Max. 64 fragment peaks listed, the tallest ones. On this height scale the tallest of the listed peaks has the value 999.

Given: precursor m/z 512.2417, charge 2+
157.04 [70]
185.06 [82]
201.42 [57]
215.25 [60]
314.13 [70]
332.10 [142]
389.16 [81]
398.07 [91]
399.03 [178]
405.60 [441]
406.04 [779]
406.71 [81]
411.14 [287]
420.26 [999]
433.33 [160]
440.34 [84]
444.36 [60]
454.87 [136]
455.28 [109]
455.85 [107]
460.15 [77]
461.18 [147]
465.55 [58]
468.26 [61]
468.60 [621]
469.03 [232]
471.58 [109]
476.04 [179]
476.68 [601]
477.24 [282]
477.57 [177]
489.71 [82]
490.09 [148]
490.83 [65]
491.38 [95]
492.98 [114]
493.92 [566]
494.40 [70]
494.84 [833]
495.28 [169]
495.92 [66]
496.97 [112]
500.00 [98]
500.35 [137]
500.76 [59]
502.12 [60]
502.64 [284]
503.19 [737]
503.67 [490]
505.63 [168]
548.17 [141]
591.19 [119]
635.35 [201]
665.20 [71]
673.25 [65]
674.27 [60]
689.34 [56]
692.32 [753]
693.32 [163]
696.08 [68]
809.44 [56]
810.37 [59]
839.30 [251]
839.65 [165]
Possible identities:
1. SPFGSDASQK (0.99)
Formula: C43H66N12O17
Calculated mass: 1022.4669 Da
Bond coverage: 6 of 9
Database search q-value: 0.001
Measured neutral mass: 1022.469 Da
Stretches of unproven order: A7-K10
Assignments: 157.04 is a(2), 185.06 is b(2), 314.13 is b(3)-H2O, 332.10 is b(3), 389.16 is b(4), 420.26 is y(8)^2+, 433.33 is y(4), 468.60 is y(9)^2+, 503.19 is precursor-H2O^2+, 548.17 is y(5), 591.19 is b(6), 635.35 is y(6), 692.32 is y(7), 693.32 is y(7) isotope, 839.30 is y(8)

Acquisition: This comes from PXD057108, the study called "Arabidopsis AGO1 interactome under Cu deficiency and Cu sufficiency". The analysed material came from Arabidopsis thaliana. The sample: strain: Col-0; material: seedlings; time: 12 days growth; extract: Strep-Tactin affinity purification of TST-AGO1 complexes. Digestion: trypsin. Spectra from Orbitrap Fusion, fragmentation method CID. Fragment tolerance: 0.5 m/z.